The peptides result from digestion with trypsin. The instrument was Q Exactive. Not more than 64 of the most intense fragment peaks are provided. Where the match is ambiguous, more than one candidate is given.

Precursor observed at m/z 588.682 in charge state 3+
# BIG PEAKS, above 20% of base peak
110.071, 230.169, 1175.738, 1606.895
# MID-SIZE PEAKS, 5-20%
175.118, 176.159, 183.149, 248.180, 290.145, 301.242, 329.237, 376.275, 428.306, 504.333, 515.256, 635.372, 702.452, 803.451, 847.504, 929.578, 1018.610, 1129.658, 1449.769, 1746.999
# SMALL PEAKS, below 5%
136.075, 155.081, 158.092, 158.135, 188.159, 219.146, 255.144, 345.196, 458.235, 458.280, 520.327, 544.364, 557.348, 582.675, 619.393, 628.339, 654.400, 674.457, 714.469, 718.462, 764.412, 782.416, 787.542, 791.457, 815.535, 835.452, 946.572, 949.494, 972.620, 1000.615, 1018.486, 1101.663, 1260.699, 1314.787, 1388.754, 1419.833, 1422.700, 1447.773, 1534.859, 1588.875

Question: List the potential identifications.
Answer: (tmt)-DK(tmt)INAEMQK(tmt)
Match probability: 0.99

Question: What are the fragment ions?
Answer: 376.275 -> y1 +K(tmt), 504.333 -> y2 +Q, 635.372 -> y3 +M, 764.412 -> y4 +E, 835.452 -> y5 +A, 949.494 -> y6 +N, 1419.833 -> y8 +K(tmt)I, 345.196 -> b1 +(tmt)-D, 702.452 -> b2 +K(tmt), 815.535 -> b3 +I, 929.578 -> b4 +N, 1000.615 -> b5 +A, 1129.658 -> b6 +E, 1260.699 -> b7 +M, 1388.754 -> b8 +Q, 674.457 -> a2, 787.542 -> a3, 972.620 -> a5, 1101.663 -> a6, 582.675 -> prec-H2O+++, 230.169 -> cleaved tag

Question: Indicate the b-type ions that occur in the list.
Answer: b1, b2, b3, b4, b5, b6, b7 and b8.

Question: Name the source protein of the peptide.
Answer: sphinganine-1-phosphate aldolase (NEMVEDRAFT_v1g159899, A7RKY4), residues 106 to 114.

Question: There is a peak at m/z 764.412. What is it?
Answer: The m/z 764.412 peak is y4, meaning the last 4 residues (EMQK), charge 1+.

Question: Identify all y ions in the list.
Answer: y1, y2, y3, y4, y5, y6 and y8.